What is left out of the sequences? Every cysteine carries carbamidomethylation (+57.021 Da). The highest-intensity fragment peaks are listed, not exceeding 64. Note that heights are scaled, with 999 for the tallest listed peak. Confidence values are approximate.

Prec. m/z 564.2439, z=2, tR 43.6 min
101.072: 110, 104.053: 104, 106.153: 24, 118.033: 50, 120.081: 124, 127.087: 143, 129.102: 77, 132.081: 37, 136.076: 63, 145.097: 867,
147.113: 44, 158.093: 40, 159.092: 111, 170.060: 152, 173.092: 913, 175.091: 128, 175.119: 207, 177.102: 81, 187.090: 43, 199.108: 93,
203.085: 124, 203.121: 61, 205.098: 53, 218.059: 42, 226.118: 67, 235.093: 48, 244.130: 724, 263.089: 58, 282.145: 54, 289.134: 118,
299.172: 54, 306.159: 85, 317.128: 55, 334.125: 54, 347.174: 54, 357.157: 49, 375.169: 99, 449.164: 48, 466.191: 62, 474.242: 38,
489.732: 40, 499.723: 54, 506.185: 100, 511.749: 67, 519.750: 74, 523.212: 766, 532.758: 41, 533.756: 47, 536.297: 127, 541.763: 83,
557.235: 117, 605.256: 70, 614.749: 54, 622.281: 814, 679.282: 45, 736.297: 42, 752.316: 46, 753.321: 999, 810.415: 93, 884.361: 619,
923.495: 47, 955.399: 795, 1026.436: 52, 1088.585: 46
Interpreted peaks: [(175.119, "y1 +R"), (306.159, "y2 +M"), (466.191, "y3 +C"), (523.212, "y4 +G"), (622.281, "y5 +V"), (753.321, "y6 +M"), (884.361, "y7 +M"), (955.399, "y8 +A"), (1026.436, "y9 +A"), (173.092, "b2 +TA"), (244.130, "b3 +A"), (375.169, "b4 +M"), (158.093, "y1-NH3"), (289.134, "y2-NH3"), (449.164, "y3-NH3"), (506.185, "y4-NH3"), (605.256, "y5-NH3"), (736.297, "y6-NH3"), (226.118, "b3-H2O"), (357.157, "b4-H2O"), (145.097, "a2"), (347.174, "a4"), (175.091, "int AM-CO"), (203.085, "int AM"), (218.059, "int GC"), (235.093, "int MM-CO"), (263.089, "int MM"), (317.128, "int VGC"), (334.125, "int AMM"), (104.053, "imm(M)")]
Peptide candidates:
1) TAAMMVGCMR 99%
Calculated monoisotopic mass: 1126.4756 Da
Precursor error: -2.1 ppm
Bonds covered: 9 of 9
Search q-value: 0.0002
Protein match: Farnesyl diphosphate synthase (ispA, Q18B64)
Measured neutral mass: 1126.473 Da
Residues whose order the peaks leave open: none

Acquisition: Biological source: Clostridioides difficile 630. The study characterises CotL, a spore coat protein of Clostridioides difficile needed for assembly of the spore coat and exosporium. Shotgun proteomics of purified spores was used to identify spore proteins. Only one run, from strain 630 spores, is deposited here. Recorded for this sample: strain: 630; material: spores; extract: total spore proteins, urea 8 M. Cleaved with trypsin. The peptide ions were fragmented by HCD; the mass spectrometer was Q Exactive HF.